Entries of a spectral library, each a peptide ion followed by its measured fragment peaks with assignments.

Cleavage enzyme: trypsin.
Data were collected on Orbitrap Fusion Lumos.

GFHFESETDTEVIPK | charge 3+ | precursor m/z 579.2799
147.113 41 y1
157.134 33
159.077 11
159.092 13
173.129 30
175.119 33
178.306 14
181.061 13
183.113 12
185.129 20
185.165 23
186.087 16
197.129 13
199.072 16
199.180 16
200.140 11
201.124 31
207.113 11
213.160 16
215.140 29
216.098 83
217.082 18
226.119 13
226.155 14 y2-H2O
228.136 11
229.119 13
231.097 10
233.166 14
243.135 16
244.166 100 y2
324.148 11 b3-H2O
329.184 16
342.157 13 b3
357.250 15 y3
379.171 18
383.195 12
401.216 15
414.185 10
515.293 11
546.237 11
569.806 26
573.309 30
600.337 71
618.273 15 b5
643.420 15
686.408 22 y6
687.282 10
705.302 12 b6
710.370 10
715.370 23
729.393 33
757.479 16
801.445 19 y7
828.448 35
842.464 30
858.478 17
887.469 15
896.438 11
915.513 14
941.532 37
945.466 15
956.457 15
1043.481 14
1058.574 33
Est. probability: 0.99

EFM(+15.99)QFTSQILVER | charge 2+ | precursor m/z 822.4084
136.076 39
143.118 11
147.113 19
158.093 8 y1-NH3
159.092 11
165.070 10
171.114 14
173.093 8
173.129 9
175.119 44 y1
178.285 15
185.166 13
187.108 9
196.145 12
197.129 21
200.104 12
201.086 8
201.123 8
202.084 10
211.144 13
212.104 9
213.087 13
214.155 24 internal QI-CO
215.141 13
224.140 11
228.134 10
231.115 12
233.167 9
242.151 9 internal QI
249.123 14 a2
272.176 23
276.103 21 internal M(+15.99)Q
276.134 8 internal QF
282.181 8
288.201 8
300.171 8
304.163 25 y2
342.145 8
359.166 8
360.157 15 b3-CH4SO
403.232 20 y3
406.145 54 b3-H2O
423.171 20 internal FM(+15.99)Q
424.156 11 b3
470.207 11
516.316 25 y4
534.200 9 b4-H2O
568.244 8
629.401 19 y5
757.462 14 y6
807.359 15
844.490 60 y7
901.506 8
920.494 9
945.539 100 y8
1092.605 84 y9
1093.589 12
1159.511 10
1203.637 20 y10-NH3
1220.664 35 y10
1266.670 17
1303.688 10
1331.678 11
1484.662 10
Est. probability: 0.99

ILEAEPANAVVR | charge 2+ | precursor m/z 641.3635
120.081 13
129.102 16
136.076 24
147.113 8
159.113 21
173.093 4 internal EA-CO
173.128 4
175.119 13 y1
180.102 5
183.113 4
183.149 4
187.108 22
187.144 7
197.129 4
199.181 38 a2
200.139 6
201.087 7 internal EA
201.123 6
213.087 7
215.140 10 internal LE-CO
219.150 5
227.176 25 b2
235.108 4
243.134 13 internal LE
276.167 25
288.156 5
304.130 12
314.171 7 internal LEA
322.142 4
330.130 5 internal EAE
356.220 8 b3
363.719 8 y7^2+
427.257 5 b4
441.199 4
443.214 7 internal LEAE
444.738 4
497.729 14
527.298 6
548.253 5
554.258 10
558.339 4 y5
607.827 5
631.833 5
669.286 11
678.332 6
709.395 4 y7-NH3
719.290 4
726.428 100 y7
772.407 4
773.397 4
782.369 15
791.428 6
855.469 22 y8
888.471 28
897.398 17
926.508 36 y9
935.460 4
981.539 5
994.453 35
1037.544 7 y10-H2O
1053.555 5
1055.550 47 y10
1095.503 9
1168.621 5 y11
Est. probability: 0.99